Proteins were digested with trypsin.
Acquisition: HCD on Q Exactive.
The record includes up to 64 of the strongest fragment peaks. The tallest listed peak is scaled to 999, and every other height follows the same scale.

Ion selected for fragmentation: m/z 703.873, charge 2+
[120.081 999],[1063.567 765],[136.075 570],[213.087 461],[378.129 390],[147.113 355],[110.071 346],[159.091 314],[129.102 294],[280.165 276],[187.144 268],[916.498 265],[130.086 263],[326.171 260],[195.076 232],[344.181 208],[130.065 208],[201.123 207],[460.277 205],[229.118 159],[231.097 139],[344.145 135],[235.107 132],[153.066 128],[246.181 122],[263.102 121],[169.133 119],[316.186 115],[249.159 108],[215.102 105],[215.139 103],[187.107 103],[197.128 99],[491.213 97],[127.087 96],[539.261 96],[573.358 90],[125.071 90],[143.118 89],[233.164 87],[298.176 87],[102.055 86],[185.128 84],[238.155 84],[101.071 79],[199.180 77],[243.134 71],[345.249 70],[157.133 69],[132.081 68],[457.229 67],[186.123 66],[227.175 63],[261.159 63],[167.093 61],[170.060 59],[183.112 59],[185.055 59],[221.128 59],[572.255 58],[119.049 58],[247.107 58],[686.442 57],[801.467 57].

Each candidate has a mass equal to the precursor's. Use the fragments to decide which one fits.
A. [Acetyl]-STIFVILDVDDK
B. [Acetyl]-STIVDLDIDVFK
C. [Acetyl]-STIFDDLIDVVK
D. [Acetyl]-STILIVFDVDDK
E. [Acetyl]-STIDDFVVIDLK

C, [Acetyl]-STIFDDLIDVVK. Compare the matched b and y ions: 5 for A, 4 for B, 11 for C, 4 for D and 5 for E.

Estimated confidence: 0.99
Fragment annotation: a1 = 102.055, Imm-F = 120.081, y1-H2O = 129.102, y1-NH3 = 130.086, y1 = 147.113, int. DV-CO = 187.107, int. TI-CO = 187.144, int. TI-H2O = 197.128, int. LI-CO = 199.180, int. DL-CO = 201.123, b2-H2O = 213.087, int. DV = 215.102, int. TI = 215.139, int. LI = 227.175, int. DL = 229.118, b2 = 231.097, int. IF-CO = 233.164, int. FD-CO = 235.107, y2 = 246.181, int. IF = 261.159, int. FD = 263.102, a3 = 316.186, b3-H2O = 326.171, int. DDL = 344.145, b3 = 344.181, y3 = 345.249, int. FDD = 378.129, int. DDLI = 457.229, y4 = 460.277, int. IFDD = 491.213, y5 = 573.358, y6 = 686.442, y7 = 801.467, y8 = 916.498, y9 = 1063.567